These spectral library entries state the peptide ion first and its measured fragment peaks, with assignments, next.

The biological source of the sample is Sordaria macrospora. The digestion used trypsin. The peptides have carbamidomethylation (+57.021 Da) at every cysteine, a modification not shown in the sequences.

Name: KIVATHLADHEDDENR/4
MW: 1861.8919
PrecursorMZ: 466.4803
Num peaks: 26
129.1002 100
135.4899 8
136.0759 51
139.6776 7
158.0923 9 y1-NH3
175.1192 42 y1
185.1650 34
197.1658 19
197.8951 21
225.1623 11 b2-NH3
289.1617 23 y2
359.2429 11
402.9428 13
418.2037 20 y3
437.2179 13
448.8122 43
457.6887 11 y7++
533.2269 42 y4
607.7540 8
648.2571 40 y5
762.3225 17
777.3024 13 y6
1030.3838 21
1100.4030 14 y9
1119.7267 15
1213.4972 27 y10
Assignment confidence: 99%

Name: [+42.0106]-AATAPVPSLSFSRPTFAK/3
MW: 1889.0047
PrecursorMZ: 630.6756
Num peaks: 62
130.0839 3 y1-NH3
141.1019 1 AP-CO internal
145.0968 6 AT-CO internal
147.1129 5 y1
155.0812 15 AT-H2O internal
157.0974 3 a2
167.0814 4 b2-H2O
169.0976 4 AP internal
169.1332 28 PV-CO internal
173.0913 2 AT internal
185.0914 20 b2
197.1280 13 PV internal
198.1235 1
218.1490 3 y2
226.1171 2
240.1346 4
242.1128 4
249.1594 1
258.1434 3 a3
268.1283 67 b3-H2O
270.1446 1 TAP internal
280.1646 5 PSL-H2O internal
286.1390 12 b3
298.1758 3 PSL internal
311.1707 9
339.1658 26 b4-H2O
357.1740 1 b4
385.2082 2 PSLS internal
544.2764 1
563.3160 4 y5
577.3184 4 y10++
596.3079 1
620.8319 6 y11++
647.3333 1
660.3566 6 y12-H2O++
660.8489 2 y12-NH3++
669.3629 100 y12++
718.8969 6 y13++
719.4124 1 y6
767.4218 14 y14++
775.4083 5
802.9375 3 y15++
806.4518 7 y7
837.4094 1
912.4528 1
953.5214 10 y8
973.5096 1
984.4725 1
1022.5349 1 y9-H2O
1025.5359 1
1040.5522 25 y9
1041.5406 3
1120.5663 4
1153.6260 10 y10
1163.6167 2
1191.6168 7
1209.6273 6
1240.6733 13 y11
1241.6545 1
1319.6968 3 y12-H2O
1337.7208 70 y12
1436.7717 2 y13
Assignment confidence: 99%